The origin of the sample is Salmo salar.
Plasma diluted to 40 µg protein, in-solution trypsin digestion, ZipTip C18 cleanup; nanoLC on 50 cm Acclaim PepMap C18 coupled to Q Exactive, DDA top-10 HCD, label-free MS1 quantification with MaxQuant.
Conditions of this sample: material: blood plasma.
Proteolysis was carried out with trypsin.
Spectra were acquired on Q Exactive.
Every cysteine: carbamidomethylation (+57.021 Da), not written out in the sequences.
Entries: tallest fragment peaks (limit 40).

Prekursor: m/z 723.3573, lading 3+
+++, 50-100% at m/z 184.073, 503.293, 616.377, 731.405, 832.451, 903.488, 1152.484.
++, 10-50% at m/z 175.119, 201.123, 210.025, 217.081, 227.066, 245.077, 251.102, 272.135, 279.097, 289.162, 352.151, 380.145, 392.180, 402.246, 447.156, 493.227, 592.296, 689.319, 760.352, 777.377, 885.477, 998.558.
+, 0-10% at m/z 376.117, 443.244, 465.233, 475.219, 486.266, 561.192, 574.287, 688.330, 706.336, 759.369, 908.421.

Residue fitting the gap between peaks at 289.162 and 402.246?
That is a gap of 113.084, so it matches leucine or isoleucine (L/I) (residue mass 113.084).

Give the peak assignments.
y1 175.119, y2 289.162, y3 402.246, y4 503.293, y5 616.377, y6 731.405, y7 832.451, y8 903.488, b2 217.081, b3 380.145, b4 493.227, b5 592.296, b6 706.336, b7 777.377, b8 908.421, b10 1152.484, y2-NH3 272.135, y4-NH3 486.266, y8-H2O 885.477, y8-H2O++ 443.244, y9-H2O 998.558, b4-H2O 475.219, b5-H2O 574.287, b6-H2O 688.330, b6-NH3 689.319, b7-H2O 759.369, b7-NH3 760.352, a3 352.151, a4 465.233, internal ED-H2O 227.066, internal ED 245.077, internal N[+0.9840]Y-CO 251.102, internal N[+0.9840]Y 279.097, internal MED 376.117, internal N[+0.9840]YI 392.180, internal AMED 447.156

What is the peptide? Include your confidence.
- TN[+0.9840]YIVNAMEDIATDITLNR | high

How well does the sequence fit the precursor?
The expected m/z is 723.3562, making the error +1.6 ppm.

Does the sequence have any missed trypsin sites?
Missed cleavages: none.

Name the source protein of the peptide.
Apolipoprotein B-100 (LOC123723740, A0A1S3M8S7), residues 177 to 195 (other genes whose proteins hold it: 1).

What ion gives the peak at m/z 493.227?
The peak at m/z 493.227 is b4: the first 4 residues (TNYI), charge 1+.